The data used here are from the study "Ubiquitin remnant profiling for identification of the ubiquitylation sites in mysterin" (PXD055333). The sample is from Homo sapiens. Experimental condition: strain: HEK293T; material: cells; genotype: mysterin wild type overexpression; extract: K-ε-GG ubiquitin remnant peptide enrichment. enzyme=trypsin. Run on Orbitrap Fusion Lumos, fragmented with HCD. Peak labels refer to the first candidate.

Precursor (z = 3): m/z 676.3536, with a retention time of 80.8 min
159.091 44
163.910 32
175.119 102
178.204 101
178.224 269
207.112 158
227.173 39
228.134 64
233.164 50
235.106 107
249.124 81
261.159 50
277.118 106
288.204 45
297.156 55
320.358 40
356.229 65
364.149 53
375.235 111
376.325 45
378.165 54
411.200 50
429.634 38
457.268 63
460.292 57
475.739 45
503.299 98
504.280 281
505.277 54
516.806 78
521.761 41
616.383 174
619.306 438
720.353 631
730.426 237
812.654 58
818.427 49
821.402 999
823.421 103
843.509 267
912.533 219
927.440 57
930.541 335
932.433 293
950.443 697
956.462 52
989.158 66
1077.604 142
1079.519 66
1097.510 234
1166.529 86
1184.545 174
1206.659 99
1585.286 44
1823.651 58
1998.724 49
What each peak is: 175.12 y1; 207.11 internal SF-CO; 228.13 internal IGG; 233.16 internal LF-CO; 235.11 internal SF; 249.12 internal FE-CO; 261.16 internal LF; 277.12 internal FE; 288.20 y2; 356.23 b2; 364.15 internal SFE; 375.24 y3; 378.17 internal FET; 411.20 y7^2; 503.30 b3; 504.28 y4; 616.38 b4; 619.31 y5; 720.35 y6; 730.43 b6; 821.40 y7; 843.51 b7; 912.53 b8-H2O; 930.54 b8; 932.43 y8-H2O; 950.44 y8; 1077.60 b9; 1097.51 y9; 1166.53 y10-H2O; 1184.55 y10; 1206.66 b10
Proposed peptide: K[+114.0429]LFIGGLSFETTDESLR, firm
Modifications: a diglycine remnant of ubiquitin on K1
Molecular formula: C90H143N23O30
Bond coverage: 14 of 16
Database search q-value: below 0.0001
Precursor neutral mass: 2026.039 Da
Order taken from the database: K1-L2